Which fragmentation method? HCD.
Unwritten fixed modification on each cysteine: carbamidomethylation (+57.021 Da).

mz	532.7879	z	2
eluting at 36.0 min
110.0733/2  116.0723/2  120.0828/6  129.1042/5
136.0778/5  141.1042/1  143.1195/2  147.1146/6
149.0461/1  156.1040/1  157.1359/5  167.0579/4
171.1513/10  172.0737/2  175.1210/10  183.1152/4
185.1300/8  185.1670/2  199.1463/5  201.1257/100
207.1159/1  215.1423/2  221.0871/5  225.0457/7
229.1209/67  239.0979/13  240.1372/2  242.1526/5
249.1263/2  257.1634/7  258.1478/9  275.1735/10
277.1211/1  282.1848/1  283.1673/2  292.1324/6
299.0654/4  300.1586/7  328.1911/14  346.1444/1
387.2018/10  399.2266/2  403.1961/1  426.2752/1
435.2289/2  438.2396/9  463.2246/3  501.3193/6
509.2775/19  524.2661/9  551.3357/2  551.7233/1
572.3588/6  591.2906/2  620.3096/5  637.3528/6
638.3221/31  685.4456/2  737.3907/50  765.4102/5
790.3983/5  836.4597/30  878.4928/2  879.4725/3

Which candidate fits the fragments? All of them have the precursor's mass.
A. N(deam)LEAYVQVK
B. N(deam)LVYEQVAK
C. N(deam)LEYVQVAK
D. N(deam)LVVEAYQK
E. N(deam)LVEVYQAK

Option D. b and y ions with a match: 3 for A, 5 for B, 3 for C, 9 for D and 6 for E.

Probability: 99%
Identified fragments: y1 147.1146; y2 275.1735; y3 438.2396; y4 509.2775; y5 638.3221; y6 737.3907; y7 836.4597; b2 229.1209; b3 328.1911; y1-H2O 129.1042; y2-H2O 257.1634; y2-NH3 258.1478; y5-H2O 620.3096; a2 201.1257; internal-VV-CO 171.1513; internal-VV 199.1463; internal-YQ 292.1324; internal-VEA 300.1586; internal-VVEA 399.2266; internal-VEAY 463.2246; imm. Y 136.0778